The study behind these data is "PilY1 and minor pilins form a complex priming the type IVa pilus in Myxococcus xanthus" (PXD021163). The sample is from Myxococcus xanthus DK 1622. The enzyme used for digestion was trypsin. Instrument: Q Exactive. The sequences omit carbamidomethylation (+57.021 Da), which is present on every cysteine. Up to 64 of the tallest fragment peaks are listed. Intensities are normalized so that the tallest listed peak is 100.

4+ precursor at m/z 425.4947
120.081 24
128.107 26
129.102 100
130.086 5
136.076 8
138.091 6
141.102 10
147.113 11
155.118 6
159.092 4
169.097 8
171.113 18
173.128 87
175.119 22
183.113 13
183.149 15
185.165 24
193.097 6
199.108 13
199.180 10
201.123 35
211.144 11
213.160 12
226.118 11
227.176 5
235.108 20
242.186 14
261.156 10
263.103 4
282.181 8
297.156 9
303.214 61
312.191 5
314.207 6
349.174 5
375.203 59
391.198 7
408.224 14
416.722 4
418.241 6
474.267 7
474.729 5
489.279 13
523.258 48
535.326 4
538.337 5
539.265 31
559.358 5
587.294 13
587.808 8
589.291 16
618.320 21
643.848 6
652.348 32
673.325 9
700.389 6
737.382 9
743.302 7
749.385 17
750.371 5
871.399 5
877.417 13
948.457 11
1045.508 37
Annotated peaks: 175.119: y1+ +R; 303.214: y2+ +K; 418.241: y3+ +D; 489.279: y4+ +A; 618.320: y5+ +E; 877.417: y8+ +GAM; 948.457: y9+ +A; 474.729: y9++; 1045.508: y10+ +P; 523.258: y10++; 349.174: y10+++; 643.848: y12++ +LK; 700.389: y13++ +I; 201.123: b2+ +VT; 183.113: b2-H2O+; 282.181: b3-H2O+; 173.128: a2+; 226.118: internal PAG; 297.156: internal PAGA; 314.207: internal TVI
Possible sequences:
1. VTVILKPAGAMEADKR - high, 99%
Chemical formula: C74H131N21O22S
Calculated monoisotopic mass: 1697.9498 Da
Backbone bonds with an ion: 11 of 15
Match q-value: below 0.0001
Protein: Uncharacterized protein (MXAN_7516, Q1CXJ3)
Location: 87-102
Protein's organism: Myxococcus xanthus
Observed mass: 1697.950 Da
Order not fixed by the main ion series: V1-T2, L5-K6, G9-M11
Further peaks fit a co-eluting peptide: TPLMFNK (2+, m/z 425.73): 147.113: y1+; 199.108: b2+; 261.156: y2+; 312.191: b3+; 408.224: y3+; 539.265: y4+; 652.348: y5+